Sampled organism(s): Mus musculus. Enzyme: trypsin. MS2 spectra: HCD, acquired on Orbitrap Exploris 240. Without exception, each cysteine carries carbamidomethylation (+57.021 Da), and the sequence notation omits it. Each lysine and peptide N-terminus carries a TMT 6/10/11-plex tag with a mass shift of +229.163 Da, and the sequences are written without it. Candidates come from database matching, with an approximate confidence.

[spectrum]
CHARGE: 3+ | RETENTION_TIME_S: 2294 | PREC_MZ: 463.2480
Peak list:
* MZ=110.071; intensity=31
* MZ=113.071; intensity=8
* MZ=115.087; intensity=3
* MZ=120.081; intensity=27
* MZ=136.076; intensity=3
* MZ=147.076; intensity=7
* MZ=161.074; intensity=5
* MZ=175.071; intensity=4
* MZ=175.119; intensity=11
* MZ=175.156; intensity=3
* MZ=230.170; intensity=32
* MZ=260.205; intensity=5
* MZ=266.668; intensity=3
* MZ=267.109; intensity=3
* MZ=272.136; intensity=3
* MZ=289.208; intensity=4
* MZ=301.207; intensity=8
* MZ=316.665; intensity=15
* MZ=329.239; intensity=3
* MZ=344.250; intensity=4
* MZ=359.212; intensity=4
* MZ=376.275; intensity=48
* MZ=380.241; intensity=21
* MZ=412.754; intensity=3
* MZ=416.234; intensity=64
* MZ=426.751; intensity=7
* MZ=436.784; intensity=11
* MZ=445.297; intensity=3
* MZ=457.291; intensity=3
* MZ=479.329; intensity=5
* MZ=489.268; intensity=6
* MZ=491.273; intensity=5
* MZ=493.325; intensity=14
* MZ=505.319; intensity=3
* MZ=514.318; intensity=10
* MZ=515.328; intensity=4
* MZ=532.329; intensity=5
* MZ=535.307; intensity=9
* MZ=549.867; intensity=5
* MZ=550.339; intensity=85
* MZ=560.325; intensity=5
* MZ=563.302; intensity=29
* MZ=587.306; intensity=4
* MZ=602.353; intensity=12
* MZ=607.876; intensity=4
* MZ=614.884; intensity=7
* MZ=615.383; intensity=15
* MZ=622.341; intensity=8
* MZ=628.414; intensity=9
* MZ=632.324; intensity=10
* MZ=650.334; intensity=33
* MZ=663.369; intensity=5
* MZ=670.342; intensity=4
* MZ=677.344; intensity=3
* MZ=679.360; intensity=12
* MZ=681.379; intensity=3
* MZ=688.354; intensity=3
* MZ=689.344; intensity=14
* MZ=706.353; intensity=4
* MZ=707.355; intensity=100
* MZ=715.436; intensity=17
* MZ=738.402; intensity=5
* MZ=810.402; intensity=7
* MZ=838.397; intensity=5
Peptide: ADFSGMSSK, probability 99%
Calculated mass: 1386.7219 Da
Mass error: +0.2 ppm
Explained intensity: 65%
Backbone bonds with an ion: 7 of 8
Explained peaks:
ion	m/z
y1 +K	376.275
y3 +SS	550.339
y4 +M	681.379
y5 +G	738.402
b1 +A	301.207
b2 +D	416.234
b3 +F	563.302
b4 +S	650.334
b5 +G	707.355
b6 +M	838.397
y2-H2O	445.297
y3-H2O	532.329
y3-H2O²⁺	266.668
y4-H2O	663.369
b4-H2O	632.324
b5-H2O	689.344
a3	535.307
a4	622.341
a5	679.360
a6	810.402
int. SS-CO	147.076
int. SS	175.071
Imm-F	120.081
intact tag	230.170